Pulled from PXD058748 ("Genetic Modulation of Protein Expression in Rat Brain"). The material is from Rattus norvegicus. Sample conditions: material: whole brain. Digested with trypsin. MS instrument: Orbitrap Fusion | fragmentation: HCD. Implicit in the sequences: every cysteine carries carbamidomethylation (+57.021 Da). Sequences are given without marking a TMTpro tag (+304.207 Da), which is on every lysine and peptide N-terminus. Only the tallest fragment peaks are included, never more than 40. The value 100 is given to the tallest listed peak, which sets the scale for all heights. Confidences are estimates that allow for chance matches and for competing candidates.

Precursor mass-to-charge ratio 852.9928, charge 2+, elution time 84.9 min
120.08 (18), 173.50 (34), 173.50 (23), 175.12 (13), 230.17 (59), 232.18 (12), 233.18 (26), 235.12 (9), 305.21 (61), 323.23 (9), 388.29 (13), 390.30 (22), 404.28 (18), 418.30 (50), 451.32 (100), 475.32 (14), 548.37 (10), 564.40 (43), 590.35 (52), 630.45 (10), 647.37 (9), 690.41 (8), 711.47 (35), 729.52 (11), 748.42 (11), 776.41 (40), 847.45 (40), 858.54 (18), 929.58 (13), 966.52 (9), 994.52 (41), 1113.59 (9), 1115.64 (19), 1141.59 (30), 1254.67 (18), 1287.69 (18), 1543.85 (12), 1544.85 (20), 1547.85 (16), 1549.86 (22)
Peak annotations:
y_1	451.32
y_2	564.40
y_3	711.47
y_4	858.54
y_5	929.58
y_7	1115.64
y_9	1287.69
b_1	418.30
b_2	475.32
b_3	590.35
b_4	647.37
b_5	776.41
b_6	847.45
b_7	994.52
b_8	1141.59
b_9	1254.67
a_1	390.30
a_5	748.42
a_7	966.52
a_8	1113.59
F immonium	120.08
whole tag	305.21
Putative peptide: LGDGEAFFLK
Match probability: 99%
Modifications: only the fixed ones
Monoisotopic mass: 1703.9744 Da
Intensity explained: 67%
Cleavages seen: 9 of 9
Protein match: Rho GTPase-activating protein 10 (Arhgap10, A6IYL0)
Location: 313-322
Taxon: Rattus norvegicus
Precursor neutral mass: 1703.971 Da
Order not fixed by the main ion series: none